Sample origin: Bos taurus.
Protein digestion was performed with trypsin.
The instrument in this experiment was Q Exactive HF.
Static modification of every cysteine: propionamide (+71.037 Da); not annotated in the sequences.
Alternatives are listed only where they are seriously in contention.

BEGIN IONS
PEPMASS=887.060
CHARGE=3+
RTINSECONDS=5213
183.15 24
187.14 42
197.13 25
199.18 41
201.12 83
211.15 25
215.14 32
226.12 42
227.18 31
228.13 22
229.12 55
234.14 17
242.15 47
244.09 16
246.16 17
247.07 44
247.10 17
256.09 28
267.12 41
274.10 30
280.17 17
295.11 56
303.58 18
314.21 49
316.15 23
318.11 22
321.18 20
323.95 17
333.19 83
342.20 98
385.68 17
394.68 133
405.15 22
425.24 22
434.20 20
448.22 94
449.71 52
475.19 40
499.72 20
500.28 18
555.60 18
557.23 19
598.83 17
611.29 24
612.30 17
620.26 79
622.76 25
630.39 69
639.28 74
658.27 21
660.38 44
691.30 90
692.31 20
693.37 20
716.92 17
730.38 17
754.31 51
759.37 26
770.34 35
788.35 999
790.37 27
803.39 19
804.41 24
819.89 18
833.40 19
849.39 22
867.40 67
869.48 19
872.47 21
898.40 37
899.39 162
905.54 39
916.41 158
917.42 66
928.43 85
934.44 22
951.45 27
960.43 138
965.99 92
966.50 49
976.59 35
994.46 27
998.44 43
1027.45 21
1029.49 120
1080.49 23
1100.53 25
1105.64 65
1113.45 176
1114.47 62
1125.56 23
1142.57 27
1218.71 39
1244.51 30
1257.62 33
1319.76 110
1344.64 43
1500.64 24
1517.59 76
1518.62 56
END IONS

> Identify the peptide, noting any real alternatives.
M(+15.99)FSSGIDLMDMASDLLQPAGDDSAR (0.99)

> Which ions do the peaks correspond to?
199.18 (internal-LL-CO), 201.12 (internal-ID-CO), 226.12 (internal-QP), 227.18 (internal-LL), 229.12 (internal-ID), 242.15 (internal-LQ), 244.09 (internal-AGD), 246.16 (y2), 247.07 (internal-MD), 256.09 (internal-ASD-H2O), 267.12 (a2), 274.10 (internal-ASD), 295.11 (b2), 316.15 (internal-SDL), 318.11 (internal-DMA), 333.19 (y3), 342.20 (internal-IDL), 385.68 (y8-H2O++), 394.68 (y8++), 405.15 (internal-DMAS), 448.22 (y4), 449.71 (y9-H2O++), 475.19 (internal-DLMD), 611.29 (a6), 620.26 (y6), 639.28 (b6), 691.30 (y7), 754.31 (b7), 770.34 (y8-H2O), 788.35 (y8), 803.39 (b8-CH4SO), 849.39 (b8-H2O), 867.40 (b8), 898.40 (y9-H2O), 899.39 (y9-NH3), 916.41 (y9), 998.44 (b9), 1029.49 (y10), 1113.45 (b10), 1125.56 (y11-NH3), 1142.57 (y11), 1244.51 (b11), 1257.62 (y12), 1344.64 (y13), 1517.59 (b14)

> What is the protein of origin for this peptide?
Delta(3,5)-Delta(2,4)-dienoyl-CoA isomerase, mitochondrial (ECH1, Q3T172), residues 132 to 156.

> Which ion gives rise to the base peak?
The identity of the m/z 788.35 peak is y8: the last 8 residues (PAGDDSAR), charge 1+.